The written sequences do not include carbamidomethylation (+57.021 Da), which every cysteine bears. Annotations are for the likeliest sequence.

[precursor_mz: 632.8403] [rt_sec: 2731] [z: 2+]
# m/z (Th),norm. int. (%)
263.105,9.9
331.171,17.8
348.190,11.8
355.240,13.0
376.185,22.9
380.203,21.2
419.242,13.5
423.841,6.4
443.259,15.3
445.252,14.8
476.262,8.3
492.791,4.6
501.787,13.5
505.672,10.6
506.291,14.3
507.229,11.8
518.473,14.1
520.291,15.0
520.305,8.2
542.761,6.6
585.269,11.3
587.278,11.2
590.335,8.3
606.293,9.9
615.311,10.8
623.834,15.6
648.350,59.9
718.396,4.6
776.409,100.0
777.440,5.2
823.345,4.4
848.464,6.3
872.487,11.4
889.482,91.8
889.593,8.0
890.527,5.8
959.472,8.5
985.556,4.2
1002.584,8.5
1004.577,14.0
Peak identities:
- 419.242: y(3) +MLR
- 520.291: y(4) +T
- 648.350: y(5) +Q
- 776.409: y(6) +Q
- 889.482: y(7) +L
- 445.252: y(7)^2+
- 1002.584: y(8) +L
- 501.787: y(8)^2+
- 263.105: b(2) +DF
- 376.185: b(3) +L
- 985.556: y(8)-17
- 492.791: y(8)-18^2+
- 959.472: b(8)-18
- 348.190: a(3)
- 623.834: precursor-18^2+
Match: DFLLQQTMLR (confidence 99%)
PTMs: none; Chemical formula: C56H93N15O16S; Mass error: +1.2 ppm; Cleavages seen: 6 of 9; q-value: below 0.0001; Protein: Lactoylglutathione lyase (GLO1, Q04760); Protein positions: 29-38; Observed mass: 1263.666 Da; Residues whose order the peaks leave open: D1-F2, M8-R10

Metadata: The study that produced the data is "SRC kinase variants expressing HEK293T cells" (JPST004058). Derived from Homo sapiens. Sample details: strain: HEK293T; material: cell lysate; extract: TiO2 phosphopeptide enrichment. The peptides result from digestion with trypsin.